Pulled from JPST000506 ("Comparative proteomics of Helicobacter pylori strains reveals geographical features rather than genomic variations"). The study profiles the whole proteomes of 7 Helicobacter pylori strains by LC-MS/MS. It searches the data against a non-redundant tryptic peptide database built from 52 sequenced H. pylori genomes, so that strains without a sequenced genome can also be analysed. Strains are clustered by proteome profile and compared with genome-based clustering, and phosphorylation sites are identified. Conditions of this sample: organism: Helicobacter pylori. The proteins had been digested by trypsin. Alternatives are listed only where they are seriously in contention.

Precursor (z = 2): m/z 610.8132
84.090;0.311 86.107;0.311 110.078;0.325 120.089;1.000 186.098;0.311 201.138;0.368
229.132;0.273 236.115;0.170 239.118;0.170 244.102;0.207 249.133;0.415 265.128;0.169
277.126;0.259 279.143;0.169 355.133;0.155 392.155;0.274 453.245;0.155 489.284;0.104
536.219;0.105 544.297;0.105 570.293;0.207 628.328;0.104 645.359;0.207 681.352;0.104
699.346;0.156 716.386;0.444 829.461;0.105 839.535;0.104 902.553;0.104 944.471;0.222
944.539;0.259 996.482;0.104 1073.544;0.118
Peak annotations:
489.28	y4
645.36	y6 +GV
716.39	y7 +A
829.46	y8 +I
944.47	y9 +D
1073.54	y10 +E
277.13	b2 +FE
392.16	b3 +D
628.33	y6-NH3
699.35	y7-NH3
249.13	a2
Peptide: FEDIAGVNEVK (99%)
Mods: none
Chemical formula: C54H85N13O19
Precursor error: +2.8 ppm
Matched intensity: 32%
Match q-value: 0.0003
Precursor neutral mass: 1219.612 Da
Order not fixed by the main ion series: G6-V7, N8-K11